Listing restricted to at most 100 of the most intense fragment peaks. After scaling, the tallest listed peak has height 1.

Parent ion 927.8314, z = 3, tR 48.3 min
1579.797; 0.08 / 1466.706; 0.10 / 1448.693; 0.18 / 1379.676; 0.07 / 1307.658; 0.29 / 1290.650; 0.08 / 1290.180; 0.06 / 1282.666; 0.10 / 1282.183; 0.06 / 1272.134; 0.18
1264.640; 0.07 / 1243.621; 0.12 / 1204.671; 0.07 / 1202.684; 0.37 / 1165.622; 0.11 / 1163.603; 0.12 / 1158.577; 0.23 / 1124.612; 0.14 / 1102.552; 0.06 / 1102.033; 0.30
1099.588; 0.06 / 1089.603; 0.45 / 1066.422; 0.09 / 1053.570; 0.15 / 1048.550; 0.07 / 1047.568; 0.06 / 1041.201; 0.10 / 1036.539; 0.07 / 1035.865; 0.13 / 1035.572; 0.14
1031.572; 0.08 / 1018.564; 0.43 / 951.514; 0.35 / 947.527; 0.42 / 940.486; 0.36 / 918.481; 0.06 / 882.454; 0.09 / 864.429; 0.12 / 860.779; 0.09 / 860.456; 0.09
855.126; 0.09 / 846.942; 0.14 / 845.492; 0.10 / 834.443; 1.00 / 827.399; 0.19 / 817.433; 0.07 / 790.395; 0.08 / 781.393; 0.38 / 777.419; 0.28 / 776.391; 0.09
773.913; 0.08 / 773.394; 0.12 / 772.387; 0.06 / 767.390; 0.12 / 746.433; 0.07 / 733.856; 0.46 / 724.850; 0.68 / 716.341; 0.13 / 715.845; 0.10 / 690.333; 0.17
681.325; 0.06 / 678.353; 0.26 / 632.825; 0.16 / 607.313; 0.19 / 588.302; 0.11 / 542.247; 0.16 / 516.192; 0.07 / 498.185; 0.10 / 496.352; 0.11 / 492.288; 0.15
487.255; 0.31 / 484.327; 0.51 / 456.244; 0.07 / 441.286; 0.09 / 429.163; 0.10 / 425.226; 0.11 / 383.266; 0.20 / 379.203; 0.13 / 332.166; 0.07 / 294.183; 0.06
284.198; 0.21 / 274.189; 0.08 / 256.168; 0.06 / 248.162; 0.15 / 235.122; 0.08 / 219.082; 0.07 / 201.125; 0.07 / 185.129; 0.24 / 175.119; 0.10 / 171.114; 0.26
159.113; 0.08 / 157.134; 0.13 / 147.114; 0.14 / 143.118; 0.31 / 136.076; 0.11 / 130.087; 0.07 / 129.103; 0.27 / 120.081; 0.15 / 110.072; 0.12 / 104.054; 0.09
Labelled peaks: 104.054 (immonium M) | 110.072 (immonium H) | 129.103 (y1-H2O) | 130.087 (y1-NH3) | 143.118 (a2) | 147.114 (y1) | 157.134 (internal-IA-CO) | 171.114 (b2) | 185.129 (internal-IA) | 201.125 (internal-SI) | 248.162 (y2) | 256.168 (internal-IAA) | 284.198 (b3) | 379.203 (y3) | 383.266 (b4) | 429.163 (internal-PDTD) | 492.288 (y4) | 496.352 (b5) | 607.313 (y5) | 632.825 (b12++) | 678.353 (y6) | 681.325 (b13-H2O++) | 690.333 (b13++) | 724.850 (b14-H2O++) | 733.856 (b14++) | 777.419 (y7) | 781.393 (b15-H2O++) | 790.395 (b15++) | 834.443 (y8) | 846.942 (b16++) | 882.454 (b17++) | 947.527 (y9) | 951.514 (b9) | 1018.564 (y10) | 1089.603 (y11) | 1099.588 (b11-CH4SO) | 1163.603 (b11) | 1202.684 (y12) | 1264.640 (b12) | 1379.676 (b13) | 1448.693 (b14-H2O) | 1466.706 (b14) | 1579.797 (b15)
Proposed peptides:
  AVLVLGHM(ox)NPDTDSIIAAIGVADLMTK (0.99)
Mods: oxidation on M8; Formula: C121H205N31O39S2; Monoisotopic mass: 2780.4452 Da; Explained intensity: 58%; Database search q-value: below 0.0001; Protein match: inorganic diphosphatase (ppaC, Q72BJ9); Location: 2-28; Precursor neutral mass: 2780.472 Da; Order taken from the database: A1-V2, G6-N9, P10-D11

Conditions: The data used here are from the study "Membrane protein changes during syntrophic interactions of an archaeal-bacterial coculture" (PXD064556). Species in the dataset: Nitratidesulfovibrio vulgaris str. Hildenborough and Methanococcus maripaludis S2. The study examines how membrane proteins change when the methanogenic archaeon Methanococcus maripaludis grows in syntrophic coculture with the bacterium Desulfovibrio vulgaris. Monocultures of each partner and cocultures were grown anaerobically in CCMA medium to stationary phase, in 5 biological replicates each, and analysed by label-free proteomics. Digestion: trypsin. Fragmentation by HCD; spectra measured on Orbitrap Exploris 480.